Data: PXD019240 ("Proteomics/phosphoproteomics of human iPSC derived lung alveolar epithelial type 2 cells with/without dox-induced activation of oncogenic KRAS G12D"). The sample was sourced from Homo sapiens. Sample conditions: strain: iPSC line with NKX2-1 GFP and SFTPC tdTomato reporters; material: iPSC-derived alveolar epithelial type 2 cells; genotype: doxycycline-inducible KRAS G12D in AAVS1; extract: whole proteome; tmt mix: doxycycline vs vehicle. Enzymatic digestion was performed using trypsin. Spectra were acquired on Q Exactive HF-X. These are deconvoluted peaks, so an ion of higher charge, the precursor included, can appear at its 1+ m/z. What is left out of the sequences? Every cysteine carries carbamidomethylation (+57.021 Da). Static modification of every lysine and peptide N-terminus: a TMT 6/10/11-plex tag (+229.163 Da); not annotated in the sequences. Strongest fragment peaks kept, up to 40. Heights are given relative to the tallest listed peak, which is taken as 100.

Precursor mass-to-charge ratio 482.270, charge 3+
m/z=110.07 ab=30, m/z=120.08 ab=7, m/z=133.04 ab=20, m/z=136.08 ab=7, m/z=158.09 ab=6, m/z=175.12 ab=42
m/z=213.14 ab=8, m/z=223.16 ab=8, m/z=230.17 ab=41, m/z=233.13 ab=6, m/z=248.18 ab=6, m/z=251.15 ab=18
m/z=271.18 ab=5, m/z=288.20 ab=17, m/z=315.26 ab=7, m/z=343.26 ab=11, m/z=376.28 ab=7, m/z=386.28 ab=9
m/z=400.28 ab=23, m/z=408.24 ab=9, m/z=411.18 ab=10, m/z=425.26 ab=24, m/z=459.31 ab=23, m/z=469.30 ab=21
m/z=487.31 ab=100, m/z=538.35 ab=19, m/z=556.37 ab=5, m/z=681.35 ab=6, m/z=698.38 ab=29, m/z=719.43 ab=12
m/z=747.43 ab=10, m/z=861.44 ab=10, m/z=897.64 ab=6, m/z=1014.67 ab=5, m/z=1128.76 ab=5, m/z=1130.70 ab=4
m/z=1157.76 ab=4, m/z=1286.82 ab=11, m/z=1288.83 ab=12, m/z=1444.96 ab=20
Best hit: IGSPYCLHLR (high)
Mods: only the fixed ones | Chemical formula: C62[13C]4H106N17[15N]O16S | Calculated mass: 1443.7859 Da | Intensity explained: 83% | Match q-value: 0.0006 | Protein match: Band 4.1-like protein 5 (EPB41L5, Q9HCM4) | Species: Homo sapiens | Observed mass: 1443.788 Da
Marked peaks:
mz,ion
175.12,y1 +R
288.20,y2 +L
425.26,y3 +H
213.14,y3++
538.35,y4 +L
698.38,y5 +C
861.44,y6 +Y
343.26,b1 +I
400.28,b2 +G
487.31,b3 +S
747.43,b5 +PY
158.09,y1-NH3
271.18,y2-NH3
408.24,y3-NH3
681.35,y5-NH3
469.30,b3-H2O
315.26,a1
459.31,a3
719.43,a5
223.16,int LH-CO
251.15,int LH
411.18,int CLH
110.07,immonium H
133.04,immonium C(cam)
136.08,immonium Y
230.17,whole tag